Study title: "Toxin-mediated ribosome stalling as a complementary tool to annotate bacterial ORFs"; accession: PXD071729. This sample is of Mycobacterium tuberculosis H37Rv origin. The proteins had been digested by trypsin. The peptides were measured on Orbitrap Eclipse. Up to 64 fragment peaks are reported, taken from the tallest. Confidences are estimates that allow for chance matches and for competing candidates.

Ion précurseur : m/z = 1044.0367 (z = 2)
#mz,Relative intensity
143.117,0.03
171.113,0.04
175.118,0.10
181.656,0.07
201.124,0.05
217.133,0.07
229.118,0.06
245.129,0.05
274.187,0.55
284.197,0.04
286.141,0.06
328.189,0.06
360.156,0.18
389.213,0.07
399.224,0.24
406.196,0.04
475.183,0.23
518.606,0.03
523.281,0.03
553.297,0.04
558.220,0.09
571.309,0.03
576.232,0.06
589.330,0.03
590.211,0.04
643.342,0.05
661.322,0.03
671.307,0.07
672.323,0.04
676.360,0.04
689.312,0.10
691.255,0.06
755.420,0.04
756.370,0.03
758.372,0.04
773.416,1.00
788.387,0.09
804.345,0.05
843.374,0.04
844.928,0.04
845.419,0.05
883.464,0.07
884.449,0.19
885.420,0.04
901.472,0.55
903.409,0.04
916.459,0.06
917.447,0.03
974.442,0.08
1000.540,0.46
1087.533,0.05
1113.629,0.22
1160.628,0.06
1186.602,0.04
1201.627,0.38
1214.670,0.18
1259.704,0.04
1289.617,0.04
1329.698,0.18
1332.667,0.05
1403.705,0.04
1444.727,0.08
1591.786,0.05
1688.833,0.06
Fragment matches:
| m/z | ion |
|---|---|
| 175.118 | y1 |
| 274.187 | y2 |
| 389.213 | y3 |
| 589.330 | y5 |
| 676.360 | y6 |
| 773.416 | y7 |
| 901.472 | y8 |
| 1000.540 | y9 |
| 1113.629 | y10 |
| 1214.670 | y11 |
| 1329.698 | y12 |
| 1444.727 | y13 |
| 1591.786 | y14 |
| 1688.833 | y15 |
| 844.928 | y15++ |
| 171.113 | b2 |
| 284.197 | b3 |
| 399.224 | b4 |
| 643.342 | b6 |
| 758.372 | b7 |
| 974.442 | b9 |
| 1087.533 | b10 |
| 1186.602 | b11 |
| 883.464 | y8-H2O |
| 884.449 | y8-NH3 |
| 143.117 | a2 |
| 201.124 | internal SI |
| 217.133 | internal PF-CO |
| 229.118 | internal ID |
| 245.129 | internal PF |
| 286.141 | internal GID |
| 328.189 | internal IDV |
| 360.156 | internal DPF |
| 475.183 | internal DPFD |
| 576.232 | internal PFDDT |
| 689.312 | internal PFDDTL |
Leading candidate: LGIDPFDDTLVQPSSIDVR (confidence 99%)
Mods: none
Elemental formula: C92H147N23O32
Calculated mass: 2086.0582 Da
Mass error: +0.3 ppm
Intensity explained: 77%
Cleavages seen: 16 of 18
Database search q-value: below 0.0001
Protein match: dCTP deaminase, dUMP-forming (dcd, P9WP17)
Observed mass: 2086.059 Da